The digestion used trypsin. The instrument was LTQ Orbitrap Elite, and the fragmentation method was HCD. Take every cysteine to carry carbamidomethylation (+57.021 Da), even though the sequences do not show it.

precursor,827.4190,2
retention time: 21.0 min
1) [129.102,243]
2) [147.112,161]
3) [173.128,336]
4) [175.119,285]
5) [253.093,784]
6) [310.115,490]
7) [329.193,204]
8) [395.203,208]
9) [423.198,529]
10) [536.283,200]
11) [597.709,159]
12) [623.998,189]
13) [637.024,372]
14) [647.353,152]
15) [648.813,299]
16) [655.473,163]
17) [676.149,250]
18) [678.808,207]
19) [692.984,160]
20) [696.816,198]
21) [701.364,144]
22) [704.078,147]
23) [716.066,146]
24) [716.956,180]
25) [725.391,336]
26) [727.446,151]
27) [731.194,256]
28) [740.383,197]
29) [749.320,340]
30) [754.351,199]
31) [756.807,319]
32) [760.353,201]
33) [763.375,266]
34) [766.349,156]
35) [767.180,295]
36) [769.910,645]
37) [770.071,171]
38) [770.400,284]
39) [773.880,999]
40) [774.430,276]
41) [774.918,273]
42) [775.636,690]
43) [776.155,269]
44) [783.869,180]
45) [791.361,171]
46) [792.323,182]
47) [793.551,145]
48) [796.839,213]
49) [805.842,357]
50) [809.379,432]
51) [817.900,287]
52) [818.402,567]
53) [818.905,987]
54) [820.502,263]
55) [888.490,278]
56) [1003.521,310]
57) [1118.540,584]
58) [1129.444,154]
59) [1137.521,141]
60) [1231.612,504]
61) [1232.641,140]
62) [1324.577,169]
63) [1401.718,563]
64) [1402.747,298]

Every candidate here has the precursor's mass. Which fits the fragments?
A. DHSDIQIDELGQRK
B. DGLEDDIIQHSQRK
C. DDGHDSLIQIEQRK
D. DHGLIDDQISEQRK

Option D, DHGLIDDQISEQRK.

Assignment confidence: 90%
Annotated peaks: [(147.112, "y1"), (647.353, "y5"), (888.490, "y7"), (1003.521, "y8"), (1118.540, "y9"), (1231.612, "y10"), (1401.718, "y12"), (701.364, "y12^2"), (769.910, "y13^2"), (253.093, "b2"), (310.115, "b3"), (423.198, "b4"), (536.283, "b5"), (766.349, "b7"), (754.351, "b13^2"), (129.102, "y1-H2O"), (395.203, "a4"), (818.402, "precursor-H2O^2"), (818.905, "precursor-NH3^2")]